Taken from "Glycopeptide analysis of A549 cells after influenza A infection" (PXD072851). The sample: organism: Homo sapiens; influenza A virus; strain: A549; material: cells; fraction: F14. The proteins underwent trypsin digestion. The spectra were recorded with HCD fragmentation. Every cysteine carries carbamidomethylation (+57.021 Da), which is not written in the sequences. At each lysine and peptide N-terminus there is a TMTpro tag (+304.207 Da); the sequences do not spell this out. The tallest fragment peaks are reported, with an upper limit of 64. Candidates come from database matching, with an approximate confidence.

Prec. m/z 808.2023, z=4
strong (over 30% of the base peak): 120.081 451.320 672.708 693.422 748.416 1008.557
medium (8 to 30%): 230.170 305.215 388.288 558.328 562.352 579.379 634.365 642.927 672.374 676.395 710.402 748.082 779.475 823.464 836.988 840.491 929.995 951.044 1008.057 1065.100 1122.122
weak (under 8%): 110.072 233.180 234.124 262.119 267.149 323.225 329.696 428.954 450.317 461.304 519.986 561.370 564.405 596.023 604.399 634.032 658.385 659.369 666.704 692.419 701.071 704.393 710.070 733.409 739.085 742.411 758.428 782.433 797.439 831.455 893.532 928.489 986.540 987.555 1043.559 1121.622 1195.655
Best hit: KKDASDDLDDLNFFNQK
Posterior probability: 0.99
Lower-ranked matches: none
Modifications: only the fixed ones; Precursor error: +0.9 ppm; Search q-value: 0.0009; Protein's organism: Homo sapiens; Precursor neutral mass: 3228.780 Da; Stretches of unproven order: K1-D3, A4-D6
Peak identities: imm(F) = 120.081 | internal NF-CO = 234.124 | internal NF = 262.119 | intact tag = 305.215 | b3 3+ = 428.954 | y1 = 451.320 | b6 3+ = 519.986 | b7 3+ = 558.328 | y2-H2O = 561.370 | y2-NH3 = 562.352 | y2 = 579.379 | b8 3+ = 596.023 | b9 3+ = 634.365 | b3 2+ = 642.927 | b10 3+ = 672.708 | y3-NH3 = 676.395 | y3 = 693.422 | b11 3+ = 710.402 | b12 3+ = 748.416 | b6 2+ = 779.475 | b13 3+ = 797.439 | y4-NH3 = 823.464 | b7 2+ = 836.988 | y4 = 840.491 | b8 2+ = 893.532 | b9 2+ = 951.044 | y5 = 987.555 | b10 2+ = 1008.557 | b11 2+ = 1065.100 | b12 2+ = 1122.122 | b13 2+ = 1195.655